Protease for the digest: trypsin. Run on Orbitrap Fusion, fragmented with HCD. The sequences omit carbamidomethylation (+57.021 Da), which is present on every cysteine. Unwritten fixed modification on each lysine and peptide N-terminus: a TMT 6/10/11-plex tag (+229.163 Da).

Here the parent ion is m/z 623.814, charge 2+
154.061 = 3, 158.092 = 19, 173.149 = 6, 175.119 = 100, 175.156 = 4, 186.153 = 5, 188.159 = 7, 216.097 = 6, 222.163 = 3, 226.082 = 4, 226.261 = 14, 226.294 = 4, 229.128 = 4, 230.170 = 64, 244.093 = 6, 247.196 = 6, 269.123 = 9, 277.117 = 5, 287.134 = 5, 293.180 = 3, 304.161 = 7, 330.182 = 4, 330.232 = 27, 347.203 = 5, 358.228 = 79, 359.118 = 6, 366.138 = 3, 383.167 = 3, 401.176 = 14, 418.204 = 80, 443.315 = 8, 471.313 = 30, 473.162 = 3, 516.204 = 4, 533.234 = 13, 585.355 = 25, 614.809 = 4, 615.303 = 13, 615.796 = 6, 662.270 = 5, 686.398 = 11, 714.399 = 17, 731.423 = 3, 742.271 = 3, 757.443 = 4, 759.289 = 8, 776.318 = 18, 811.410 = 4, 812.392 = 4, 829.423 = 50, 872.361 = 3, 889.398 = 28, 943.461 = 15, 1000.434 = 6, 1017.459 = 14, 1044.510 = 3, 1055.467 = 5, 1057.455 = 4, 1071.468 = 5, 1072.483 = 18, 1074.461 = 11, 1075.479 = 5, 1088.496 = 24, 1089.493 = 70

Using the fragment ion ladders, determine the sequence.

A precursor at m/z 623.814 with charge 2+ means a neutral mass of 1245.613 Da.

Reading from the C-terminal end, the y series starts at water plus a proton (19.018):
y1 175.119: +156.101 = R
y2 304.161: +129.042 = E
y3 418.204: +114.043 = N
y4 533.234: +115.030 = D
y5 662.270: +129.036 = E
y6 776.318: +114.048 = N
y7 889.398: +113.080 = L/I
From the final y ion to the full peptide (MH+): 357.22 = Q with the terminal +229.16

b ions in order from the N-terminus, measured from a proton (1.007):
b1 358.228: +357.221 = Q with the terminal +229.16
b2 471.313: +113.085 = L/I
b3 585.355: +114.042 = N
b4 714.399: +129.044 = E
b5 829.423: +115.024 = D
b6 943.461: +114.038 = N
From: last b ion; to: whole peptide (MH+ - H2O); difference: 285.15 = tentatively E + R, or V + W, order unknown

The assignment is QINEDNER, and calculation gives its mass as 1245.615 Da. Telling L from I takes more than these masses.

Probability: 99%
Marked peaks: {"y1": 175.119, "y3": 418.204, "b1": 358.228, "intact tag": 230.170, "b5": 829.423, "b2": 471.313, "y7": 889.398, "a1": 330.232, "b3": 585.355, "y1-NH3": 158.092, "y6": 776.318, "b4": 714.399, "b6": 943.461, "y3-NH3": 401.176, "prec-NH3^2": 615.303, "y4": 533.234, "a4": 686.398, "y6-NH3": 759.289, "a2": 443.315, "y2": 304.161, "int. NE": 244.093, "int. NED": 359.118, "int. NE-CO": 216.097, "y5": 662.270, "y2-NH3": 287.134, "prec-H2O^2": 614.809, "b5-NH3": 812.392, "y4-NH3": 516.204, "int. NE-H2O": 226.082, "b5-H2O": 811.410, "int. NEDN": 473.162}